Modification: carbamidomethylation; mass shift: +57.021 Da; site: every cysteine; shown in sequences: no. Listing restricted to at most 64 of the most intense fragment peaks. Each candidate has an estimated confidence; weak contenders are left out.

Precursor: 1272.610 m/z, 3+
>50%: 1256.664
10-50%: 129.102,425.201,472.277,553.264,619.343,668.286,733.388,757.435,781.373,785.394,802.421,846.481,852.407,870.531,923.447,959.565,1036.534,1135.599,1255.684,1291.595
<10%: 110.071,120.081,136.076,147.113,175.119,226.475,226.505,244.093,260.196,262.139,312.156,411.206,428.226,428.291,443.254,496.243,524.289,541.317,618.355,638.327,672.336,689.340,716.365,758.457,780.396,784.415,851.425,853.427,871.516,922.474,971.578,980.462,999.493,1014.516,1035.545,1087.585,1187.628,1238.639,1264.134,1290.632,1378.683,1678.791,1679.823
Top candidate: SKVLSELLTDTLENDGEMYGNENEVLAALNGAYDK [good]
Molecular formula: C163H259N41O62S; Monoisotopic mass: 3814.8095 Da; Share of listed intensity explained: 18%; Backbone bonds with an ion: 13 of 34; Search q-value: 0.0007; Source protein: DNA polymerase alpha-binding protein (CTF4, Q01454); Location: 830-864
Peak identities: 129.102 [y1-H2O+]; 136.076 [Imm-Y]; 147.113 [y1+]; 262.139 [y2+]; 425.201 [y3+]; 428.291 [b4+]; 496.243 [y4+]; 553.264 [y5+]; 757.435 [b7+]; 780.396 [y7+]; 851.425 [y8+]; 870.531 [b8+]; 922.474 [y9+]; 971.578 [b9+]; 1035.545 [y10+]

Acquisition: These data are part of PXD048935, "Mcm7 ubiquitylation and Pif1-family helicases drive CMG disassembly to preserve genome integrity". Material from Saccharomyces cerevisiae was analysed. Sample conditions: strain: W303 background; material: cell extract immunoprecipitate; time: mid S-phase; extract: IgG immunoprecipitation, gel lane cut into 40 slices. Digest: trypsin. Measured on Orbitrap Exploris 480.